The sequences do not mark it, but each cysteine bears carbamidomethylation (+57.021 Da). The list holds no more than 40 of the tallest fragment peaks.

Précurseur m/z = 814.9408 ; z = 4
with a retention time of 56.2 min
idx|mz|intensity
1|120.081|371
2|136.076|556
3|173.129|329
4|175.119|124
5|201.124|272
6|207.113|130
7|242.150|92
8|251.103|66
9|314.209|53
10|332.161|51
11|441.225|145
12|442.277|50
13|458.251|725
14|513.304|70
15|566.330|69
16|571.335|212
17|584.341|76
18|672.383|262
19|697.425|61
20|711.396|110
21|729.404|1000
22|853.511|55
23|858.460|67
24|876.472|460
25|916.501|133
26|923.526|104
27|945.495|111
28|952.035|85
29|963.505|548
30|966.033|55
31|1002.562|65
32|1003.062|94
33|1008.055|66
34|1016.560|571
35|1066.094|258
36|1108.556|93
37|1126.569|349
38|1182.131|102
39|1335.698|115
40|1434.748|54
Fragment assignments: 175.119 [y1 +R]; 458.251 [y3 +PW]; 571.335 [y4 +L]; 672.383 [y5 +T]; 729.404 [y6 +G]; 876.472 [y7 +F]; 963.505 [y8 +S]; 1126.569 [y9 +Y]; 201.124 [b2 +TV]; 314.209 [b3 +L]; 513.304 [b5 +QA]; 584.341 [b6 +A]; 697.425 [b7 +L]; 853.511 [b9 +GV]; 923.526 [b18^2]; 952.035 [b19^2 +G]; 1016.560 [b20^2 +E]; 1066.094 [b21^2 +V]; 441.225 [y3-NH3]; 711.396 [y6-H2O]; 858.460 [y7-H2O]; 945.495 [y8-H2O]; 1108.556 [y9-H2O]; 566.330 [b6-H2O]; 1182.131 [b23-H2O^2]; 173.129 [a2]; 242.150 [int LQ]; 251.103 [int YS]; 120.081 [imm(F)]; 136.076 [imm(Y)]
Top hit: TVLQAALGVKHGVLLTEDGEVYSFGTLPWR
Chance of being right: 99%
Runners-up: none
PTMs: none
Molecular formula: C150H234N38O43
Calculated mass: 3255.7292 Da
Precursor error: +1.5 ppm
Explained intensity: 90%
Backbone bonds with an ion: 17 of 29
Species: Homo sapiens
Precursor neutral mass: 3255.734 Da
Residues whose order the peaks leave open: T1-V2, Q4-A5, G8-V9, K10-D18, P28-W29

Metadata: The sample analysed here came from Homo sapiens. The digest was prepared with trypsin. MS2 fragmentation method: HCD.